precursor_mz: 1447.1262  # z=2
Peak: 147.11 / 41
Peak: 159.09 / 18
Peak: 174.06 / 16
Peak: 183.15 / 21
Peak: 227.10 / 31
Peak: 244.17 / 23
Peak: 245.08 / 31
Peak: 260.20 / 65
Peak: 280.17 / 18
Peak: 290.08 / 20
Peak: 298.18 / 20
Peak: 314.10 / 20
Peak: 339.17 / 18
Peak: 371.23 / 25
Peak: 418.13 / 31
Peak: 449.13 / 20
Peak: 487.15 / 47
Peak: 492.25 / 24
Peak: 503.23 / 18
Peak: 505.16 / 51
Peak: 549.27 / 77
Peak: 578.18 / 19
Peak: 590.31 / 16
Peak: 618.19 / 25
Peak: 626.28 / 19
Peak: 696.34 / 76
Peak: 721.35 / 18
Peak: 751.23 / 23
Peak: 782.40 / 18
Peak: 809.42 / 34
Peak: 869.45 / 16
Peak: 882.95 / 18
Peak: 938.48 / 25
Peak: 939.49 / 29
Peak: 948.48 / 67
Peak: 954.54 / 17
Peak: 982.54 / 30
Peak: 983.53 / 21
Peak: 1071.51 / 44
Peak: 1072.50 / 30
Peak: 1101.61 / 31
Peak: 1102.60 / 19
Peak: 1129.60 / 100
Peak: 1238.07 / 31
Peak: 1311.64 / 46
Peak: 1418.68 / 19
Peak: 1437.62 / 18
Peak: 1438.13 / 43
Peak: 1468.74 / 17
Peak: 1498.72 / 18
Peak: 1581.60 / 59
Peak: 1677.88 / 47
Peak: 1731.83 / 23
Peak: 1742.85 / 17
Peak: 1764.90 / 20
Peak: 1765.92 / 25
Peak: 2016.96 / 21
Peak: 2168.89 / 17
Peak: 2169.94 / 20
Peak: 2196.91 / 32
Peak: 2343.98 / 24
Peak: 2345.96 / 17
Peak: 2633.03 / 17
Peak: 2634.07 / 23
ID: [+43.0058]-MEDSMDMDMSPLRPQNYLFGCELK (0.65)
Precursor neutral mass: 2892.238 Da
Ions assigned: 147.11 (y1) | 260.20 (y2) | 280.17 (internal-SPL-H2O) | 290.08 (internal-GCE) | 298.18 (internal-SPL) | 371.23 (y3-H2O) | 449.13 (internal-DSMD) | 492.25 (y4) | 503.23 (internal-PQNY) | 549.27 (y5) | 696.34 (y6) | 782.40 (y13-NH3^2+) | 809.42 (y7) | 882.95 (y15^2+) | 939.49 (y16-H2O^2+) | 948.48 (y16^2+) | 1071.51 (y18^2+) | 1238.07 (y21^2+) | 1311.64 (y11) | 1438.13 (prec-H2O^2+) | 1677.88 (y14) | 1764.90 (y15) | 1765.92 (y15 iso1) | 2634.07 (b22)

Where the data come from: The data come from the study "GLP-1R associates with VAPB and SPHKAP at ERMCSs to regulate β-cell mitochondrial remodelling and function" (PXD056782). Sample origin: Rattus norvegicus. Experimental condition: material: beta cell line (insulinoma cells); extract: anti-FLAG co-immunoprecipitate, on-bead tryptic digest. For digestion, trypsin was used. These are HCD spectra acquired on Q Exactive.